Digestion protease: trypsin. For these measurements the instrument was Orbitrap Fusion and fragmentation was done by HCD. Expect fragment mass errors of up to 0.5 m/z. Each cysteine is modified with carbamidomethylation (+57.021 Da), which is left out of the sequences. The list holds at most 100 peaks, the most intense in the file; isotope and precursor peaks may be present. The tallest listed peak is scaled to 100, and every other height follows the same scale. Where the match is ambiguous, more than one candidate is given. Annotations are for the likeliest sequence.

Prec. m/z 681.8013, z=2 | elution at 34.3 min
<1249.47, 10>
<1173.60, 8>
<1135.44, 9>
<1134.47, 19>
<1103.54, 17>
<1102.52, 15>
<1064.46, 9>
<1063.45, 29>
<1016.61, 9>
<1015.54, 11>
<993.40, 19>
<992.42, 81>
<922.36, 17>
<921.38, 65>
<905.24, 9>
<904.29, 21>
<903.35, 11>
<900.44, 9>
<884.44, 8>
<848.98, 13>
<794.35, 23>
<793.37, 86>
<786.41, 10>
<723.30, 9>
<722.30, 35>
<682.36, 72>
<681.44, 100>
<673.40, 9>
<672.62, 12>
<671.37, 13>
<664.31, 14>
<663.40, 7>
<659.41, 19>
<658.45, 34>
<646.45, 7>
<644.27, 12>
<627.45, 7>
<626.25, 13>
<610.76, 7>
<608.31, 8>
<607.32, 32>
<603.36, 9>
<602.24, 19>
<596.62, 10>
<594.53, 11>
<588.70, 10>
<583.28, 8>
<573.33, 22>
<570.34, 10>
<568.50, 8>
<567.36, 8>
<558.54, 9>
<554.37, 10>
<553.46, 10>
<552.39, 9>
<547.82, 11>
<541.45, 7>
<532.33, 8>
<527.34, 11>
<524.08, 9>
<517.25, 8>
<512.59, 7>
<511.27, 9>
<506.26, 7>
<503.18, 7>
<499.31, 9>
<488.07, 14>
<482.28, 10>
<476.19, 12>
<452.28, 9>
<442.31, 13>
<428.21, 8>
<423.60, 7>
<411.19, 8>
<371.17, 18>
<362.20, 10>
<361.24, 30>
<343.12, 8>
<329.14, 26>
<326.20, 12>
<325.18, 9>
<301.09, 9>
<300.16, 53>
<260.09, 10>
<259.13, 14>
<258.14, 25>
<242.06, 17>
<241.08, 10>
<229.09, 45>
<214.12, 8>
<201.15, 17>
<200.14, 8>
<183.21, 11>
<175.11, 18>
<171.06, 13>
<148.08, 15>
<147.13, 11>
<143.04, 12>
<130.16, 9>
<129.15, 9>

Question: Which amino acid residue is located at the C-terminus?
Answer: Arginine, written R.

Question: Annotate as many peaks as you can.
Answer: 175.11 y1 | 361.24 y3 | 476.19 y4 | 607.32 y5 | 722.30 y6 | 793.37 y7 | 921.38 y8 | 992.42 y9 | 1063.45 y10 | 532.33 y10 2+ | 1134.47 y11 | 1249.47 y12 | 229.09 b2 | 300.16 b3 | 371.17 b4 | 442.31 b5 | 570.34 b6 | 903.35 y8-H2O | 201.15 a2 | 343.12 a4 or y3-H2O | 362.20 y3 iso1 | 608.31 y5 iso1 | 723.30 y6 iso1 | 794.35 y7 iso1 | 922.36 y8 iso1 | 993.40 y9 iso1 | 1064.46 y10 iso1 | 1135.44 y11 iso1

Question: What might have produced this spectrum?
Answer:
#1 LDAAAQADMDADR 99%

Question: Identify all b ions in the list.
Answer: b2, b3, b4, b5 and b6.